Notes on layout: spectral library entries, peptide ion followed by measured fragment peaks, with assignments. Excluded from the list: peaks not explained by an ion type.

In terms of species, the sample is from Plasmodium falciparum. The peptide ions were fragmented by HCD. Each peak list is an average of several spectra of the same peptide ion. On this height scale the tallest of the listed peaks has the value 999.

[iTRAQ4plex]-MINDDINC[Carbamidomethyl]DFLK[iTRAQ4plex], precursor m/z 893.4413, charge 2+
(145.11;357) "tag ion"
(291.21;999) "y1"
(404.30;405) "y2"
(503.28;118) "b3"
(551.37;594) "y3"
(618.30;430) "b4"
(666.39;107) "y4"
(733.33;397) "b5"
(846.41;120) "b6"
(884.93;106) "precursor-NH3²⁺"
(940.47;148) "y6"
Confidence in the match: 0.99

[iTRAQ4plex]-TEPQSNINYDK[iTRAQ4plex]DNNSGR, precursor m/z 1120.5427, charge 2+
(145.11;129) "tag ion"
(218.16;202) "a1"
(246.16;367) "b1"
(319.17;155) "y3"
(347.20;278) "a2"
(357.19;113) "b2-H2O"
(375.20;793) "b2"
(547.25;825) "y5"
(600.32;209) "b4"
(669.32;123) "b5-H2O"
(801.39;315) "b6"
(914.48;159) "b7"
(917.45;114) "y7-NH3"
(924.93;149) "y15-NH3²⁺"
(933.44;445) "y15²⁺"
(934.47;999) "y7"
(989.45;110) "y16-NH3²⁺"
(1049.51;193) "y8"
(1111.56;152) "precursor-H2O²⁺"
(1112.03;448) "precursor-NH3²⁺"
(1112.52;311) "precursor-NH3²⁺ M+1"
(1212.55;152) "y9"
(1326.61;176) "y10"
(1439.72;122) "y11"
(1675.77;116) "b12-H2O"
(1865.84;196) "y15"
Confidence in the match: 0.99

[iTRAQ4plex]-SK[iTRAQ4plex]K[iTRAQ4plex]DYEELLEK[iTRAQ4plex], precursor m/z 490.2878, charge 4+
(136.08;81) "imm. Y"
(145.11;149) "tag ion"
(291.22;581) "y1"
(293.11;31) "internal-YE"
(297.86;231) "b4³⁺"
(352.21;49) "b5³⁺"
(395.23;222) "b6³⁺"
(402.25;667) "y2-H2O"
(420.26;578) "y2"
(422.16;41) "internal-YEE"
(437.28;40) "b4-H2O²⁺"
(438.24;374) "b7³⁺"
(446.29;776) "b4²⁺"
(475.94;171) "b8³⁺"
(485.79;49) "precursor-H2O⁴⁺"
(486.04;33) "precursor-NH3⁴⁺"
(527.82;91) "b5²⁺"
(533.34;560) "y3"
(592.34;543) "b6²⁺"
(646.43;91) "y4"
(647.85;75) "b7-H2O²⁺"
(656.86;999) "b7²⁺"
(713.40;181) "b8²⁺"
(891.56;30) "b4"
Confidence in the match: 0.99